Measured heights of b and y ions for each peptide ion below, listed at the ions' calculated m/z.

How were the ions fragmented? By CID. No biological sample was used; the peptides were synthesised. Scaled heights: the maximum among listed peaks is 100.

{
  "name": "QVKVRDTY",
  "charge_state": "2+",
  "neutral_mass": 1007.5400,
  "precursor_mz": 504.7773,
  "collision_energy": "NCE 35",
  "ions": [[182.081,40,"y1"],[414.240,100,"b7^2"],[440.748,60,"y7^2"],[827.473,40,"b7"]]
}

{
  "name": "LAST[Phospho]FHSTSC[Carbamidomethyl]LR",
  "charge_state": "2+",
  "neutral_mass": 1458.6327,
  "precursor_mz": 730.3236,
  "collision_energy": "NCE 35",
  "ions": [[272.160,3,"b3"],[288.203,9,"y2"],[362.176,1,"y6^2"],[369.155,2,"b6^2"],[412.671,10,"b7^2"],[430.706,4,"y7^2"],[448.234,16,"y3"],[453.174,2,"b4"],[504.240,19,"y8^2"],[535.266,100,"y4"],[586.726,4,"b10^2"],[594.747,24,"y9^2"],[600.243,7,"b5"],[636.313,37,"y5"],[638.263,74,"y10^2"],[643.268,6,"b11^2"],[673.782,24,"y11^2"],[723.345,4,"y6"],[824.334,19,"b7"],[860.404,4,"y7"],[925.382,7,"b8"],[1007.473,2,"y8"],[1012.414,4,"b9"],[1172.444,3,"b10"],[1188.487,5,"y9"],[1275.519,4,"y10"],[1285.528,8,"b11"]]
}

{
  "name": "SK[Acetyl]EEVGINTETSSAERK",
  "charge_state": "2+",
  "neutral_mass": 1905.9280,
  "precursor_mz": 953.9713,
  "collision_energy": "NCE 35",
  "ions": [[303.214,7,"y2"],[387.187,18,"b3"],[432.257,3,"y3"],[450.227,1,"b8^2"],[500.751,2,"b9^2"],[503.294,6,"y4"],[504.751,2,"y9^2"],[516.230,18,"b4"],[561.773,1,"y10^2"],[590.326,9,"y5"],[615.298,10,"b5"],[618.315,1,"y11^2"],[646.826,5,"y12^2"],[659.312,2,"b12^2"],[672.320,8,"b6"],[677.358,18,"y6"],[696.360,6,"y13^2"],[738.347,1,"b14^2"],[760.881,20,"y14^2"],[778.405,28,"y7"],[785.404,12,"b7"],[825.402,28,"y15^2"],[880.919,7,"b16^2"],[899.447,3,"b8"],[907.448,15,"y8"],[910.455,12,"y16^2"],[1000.495,2,"b9"],[1008.496,22,"y9"],[1122.539,70,"y10"],[1129.537,4,"b10"],[1230.585,1,"b11"],[1235.623,17,"y11"],[1292.644,100,"y12"],[1317.617,1,"b12"],[1391.713,29,"y13"],[1404.649,1,"b13"],[1475.686,2,"b14"],[1520.755,12,"y14"],[1604.729,3,"b15"],[1649.798,8,"y15"],[1760.830,2,"b16"]]
}

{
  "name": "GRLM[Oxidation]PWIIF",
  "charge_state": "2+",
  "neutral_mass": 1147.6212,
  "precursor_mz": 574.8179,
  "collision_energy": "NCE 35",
  "ions": [[166.086,1,"y1"],[279.170,12,"y2"],[435.736,7,"b7^2"],[474.249,5,"b4"],[492.278,100,"b8^2"],[546.307,1,"y8^2"],[675.386,4,"y5"],[757.381,2,"b6"],[870.465,21,"b7"],[983.549,10,"b8"]]
}

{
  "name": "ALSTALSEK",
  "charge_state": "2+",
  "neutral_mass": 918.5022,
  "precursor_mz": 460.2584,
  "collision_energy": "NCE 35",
  "ions": [[185.128,29,"b2"],[272.160,5,"b3"],[276.155,1,"y2"],[363.187,10,"y3"],[368.198,3,"y7^2"],[373.208,1,"b4"],[424.740,2,"y8^2"],[444.245,5,"b5"],[476.271,10,"y4"],[547.309,8,"y5"],[557.329,5,"b6"],[648.356,10,"y6"],[735.388,100,"y7"]]
}